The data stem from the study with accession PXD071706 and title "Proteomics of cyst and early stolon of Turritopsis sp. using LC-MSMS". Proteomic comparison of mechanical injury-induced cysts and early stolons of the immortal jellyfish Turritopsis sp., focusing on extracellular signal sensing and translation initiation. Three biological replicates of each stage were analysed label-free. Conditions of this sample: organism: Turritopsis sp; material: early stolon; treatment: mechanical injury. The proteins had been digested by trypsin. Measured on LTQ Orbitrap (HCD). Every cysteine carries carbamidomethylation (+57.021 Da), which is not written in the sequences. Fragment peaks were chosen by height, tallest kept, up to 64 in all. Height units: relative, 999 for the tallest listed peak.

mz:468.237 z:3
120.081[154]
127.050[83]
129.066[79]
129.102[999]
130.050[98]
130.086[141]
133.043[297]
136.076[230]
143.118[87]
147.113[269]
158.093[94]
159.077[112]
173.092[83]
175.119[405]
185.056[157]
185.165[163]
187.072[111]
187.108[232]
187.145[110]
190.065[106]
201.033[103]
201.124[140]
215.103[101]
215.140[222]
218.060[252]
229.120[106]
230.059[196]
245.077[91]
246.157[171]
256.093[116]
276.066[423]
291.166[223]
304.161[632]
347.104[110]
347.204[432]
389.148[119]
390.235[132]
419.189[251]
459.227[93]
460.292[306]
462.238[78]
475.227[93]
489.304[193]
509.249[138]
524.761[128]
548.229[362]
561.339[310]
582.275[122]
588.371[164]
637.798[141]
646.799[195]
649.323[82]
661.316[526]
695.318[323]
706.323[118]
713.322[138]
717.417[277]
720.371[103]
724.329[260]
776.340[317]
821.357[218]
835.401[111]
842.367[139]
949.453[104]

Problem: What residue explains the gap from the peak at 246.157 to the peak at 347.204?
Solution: The residue matching the gap of 101.047 is threonine (T), residue mass 101.048.

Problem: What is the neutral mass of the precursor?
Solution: Neutral mass = 3 × (m/z − 1.00728) = 1401.689 Da.

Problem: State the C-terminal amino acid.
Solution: Arginine, symbol R.

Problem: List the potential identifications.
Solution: EGRPSEGETLTAR [99%]

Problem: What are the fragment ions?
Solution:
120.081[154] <none>
127.050[83] <none>
129.066[79] <none>
129.102[999] <none>
130.050[98] <none>
130.086[141] <none>
133.043[297] <none>
136.076[230] <none>
143.118[87] <none>
147.113[269] <none>
158.093[94] <y1-NH3+>
159.077[112] <a2+>
173.092[83] <none>
175.119[405] <y1+>
185.056[157] <none>
185.165[163] <none>
187.072[111] <b2+>
187.108[232] <none>
187.145[110] <none>
190.065[106] <none>
201.033[103] <none>
201.124[140] <none>
215.103[101] <none>
215.140[222] <none>
218.060[252] <none>
229.120[106] <none>
230.059[196] <none>
245.077[91] <none>
246.157[171] <y2+>
256.093[116] <none>
276.066[423] <none>
291.166[223] <none>
304.161[632] <none>
347.104[110] <none>
347.204[432] <y3+>
389.148[119] <none>
390.235[132] <none>
419.189[251] <none>
459.227[93] <none>
460.292[306] <y4+>
462.238[78] <p-H2O+++>
475.227[93] <none>
489.304[193] <none>
509.249[138] <b5-H2O+>
524.761[128] <none>
548.229[362] <none>
561.339[310] <y5+>
582.275[122] <none>
588.371[164] <none>
637.798[141] <none>
646.799[195] <none>
649.323[82] <none>
661.316[526] <none>
695.318[323] <b7-H2O+>
706.323[118] <none>
713.322[138] <b7+>
717.417[277] <none>
720.371[103] <none>
724.329[260] <none>
776.340[317] <none>
821.357[218] <none>
835.401[111] <none>
842.367[139] <b8+>
949.453[104] <none>
Probable co-eluting peptide: GCEVVVSGK, charge 2, m/z 467.74; its peaks: 147.113 y1+, 218.060 b2+, 291.166 y3+, 347.104 b3+, 390.235 y4+, 489.304 y5+, 588.371 y6+, 717.417 y7+